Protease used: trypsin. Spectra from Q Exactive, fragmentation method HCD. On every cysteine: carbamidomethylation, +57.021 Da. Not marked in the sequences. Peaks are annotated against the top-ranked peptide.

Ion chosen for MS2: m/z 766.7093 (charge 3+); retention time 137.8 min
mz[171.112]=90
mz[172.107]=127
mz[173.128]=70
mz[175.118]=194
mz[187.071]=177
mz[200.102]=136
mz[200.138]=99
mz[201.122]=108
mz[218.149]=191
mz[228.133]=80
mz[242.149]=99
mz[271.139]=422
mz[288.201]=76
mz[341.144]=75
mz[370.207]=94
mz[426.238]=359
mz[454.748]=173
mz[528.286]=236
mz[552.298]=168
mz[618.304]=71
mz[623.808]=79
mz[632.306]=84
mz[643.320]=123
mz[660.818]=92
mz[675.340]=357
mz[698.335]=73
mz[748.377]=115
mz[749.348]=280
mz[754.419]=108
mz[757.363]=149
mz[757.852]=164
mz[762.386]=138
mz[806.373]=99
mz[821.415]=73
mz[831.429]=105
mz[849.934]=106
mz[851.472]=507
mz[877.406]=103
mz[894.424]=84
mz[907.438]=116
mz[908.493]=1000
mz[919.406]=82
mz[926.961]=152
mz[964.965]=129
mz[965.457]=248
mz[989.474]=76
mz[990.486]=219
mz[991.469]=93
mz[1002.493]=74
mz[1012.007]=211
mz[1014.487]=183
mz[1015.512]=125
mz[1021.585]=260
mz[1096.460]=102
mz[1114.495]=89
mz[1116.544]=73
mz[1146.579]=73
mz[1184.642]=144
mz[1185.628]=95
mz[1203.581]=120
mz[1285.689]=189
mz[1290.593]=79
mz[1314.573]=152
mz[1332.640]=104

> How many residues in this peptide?
Residues: 23.

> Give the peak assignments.
internal-IG (171.112), internal-AQ-CO (172.107), internal-VT-CO (173.128), internal-AQ (200.102), internal-QV-CO (200.138), internal-VT (201.122), internal-QV (228.133), b3+ (271.139), b4+ (370.207), y9++ (426.238), y10++ (454.748), y8+ (754.419), y16++ (821.415), y17++ (849.934), y9+ (851.472), y18++ (907.438), y10+ (908.493), y19++ (964.965), y20++ (1014.487), y11+ (1021.585), b11-H2O+ (1096.460), b11+ (1114.495), y12+ (1184.642), y13+ (1285.689)

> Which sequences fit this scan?
- AAQVDDGPCVTYIGPGGSGHLVK - 0.99

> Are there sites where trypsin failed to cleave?
None present.

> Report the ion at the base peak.
The identity of the m/z 908.493 peak is y10+: the last 10 residues (GPGGSGHLVK), charge 1+.

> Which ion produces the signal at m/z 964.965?
Identity of m/z 964.965: y19++ - the last 19 residues (DDGPCVTYIGPGGSGHLVK), charge 2+.

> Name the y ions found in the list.
y8, y9, y10, y11, y12, y13, y16, y17, y18, y19 and y20.